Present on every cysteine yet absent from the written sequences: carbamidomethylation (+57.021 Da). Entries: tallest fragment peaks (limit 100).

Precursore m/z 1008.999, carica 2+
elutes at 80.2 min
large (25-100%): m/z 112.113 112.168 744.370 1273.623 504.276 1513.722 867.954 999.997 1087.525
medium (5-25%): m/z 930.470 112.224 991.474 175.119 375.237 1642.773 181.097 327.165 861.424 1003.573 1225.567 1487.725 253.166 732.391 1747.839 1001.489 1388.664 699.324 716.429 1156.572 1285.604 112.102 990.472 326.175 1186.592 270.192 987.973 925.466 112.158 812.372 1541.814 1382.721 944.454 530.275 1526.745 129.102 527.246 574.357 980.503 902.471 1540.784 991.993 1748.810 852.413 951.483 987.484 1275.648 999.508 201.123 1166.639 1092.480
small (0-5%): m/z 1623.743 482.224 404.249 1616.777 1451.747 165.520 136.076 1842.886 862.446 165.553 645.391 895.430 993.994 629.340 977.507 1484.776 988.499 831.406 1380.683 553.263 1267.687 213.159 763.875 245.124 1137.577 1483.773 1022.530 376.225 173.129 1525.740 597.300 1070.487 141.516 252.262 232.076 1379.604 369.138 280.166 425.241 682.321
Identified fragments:
744.370,b6
1273.623,y11
504.276,y4
1513.722,b13
999.997,prec-H2O^2+
1087.525,y9
930.470,b8
175.119,y1
375.237,y3
1642.773,b14
861.424,y7
1487.725,y13
253.166,b2-NH3
732.391,y6
1747.839,y15
1388.664,y12
1156.572,b10
1285.604,b11
990.472,y8
1186.592,y10
270.192,b2
530.275,b4
902.471,a8
201.123,int. IS
1616.777,y14
1842.886,b16
629.340,b5
831.406,b7
1380.683,b12-H2O
245.124,y2-NH3
173.129,int. IS-CO
1070.487,y9-NH3
Leading candidate: LRMEVDSVPEELDEISR (high, 99%)
Mods: none; Backbone bonds with an ion: 13 of 16; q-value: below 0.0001; Order not shown by the fragments: L1-R2, L12-D13, I15-S16

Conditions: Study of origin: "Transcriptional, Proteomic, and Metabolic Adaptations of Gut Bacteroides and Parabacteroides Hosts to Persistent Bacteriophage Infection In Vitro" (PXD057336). Cleavage enzyme: trypsin. Run on Orbitrap Exploris 480, fragmented with HCD.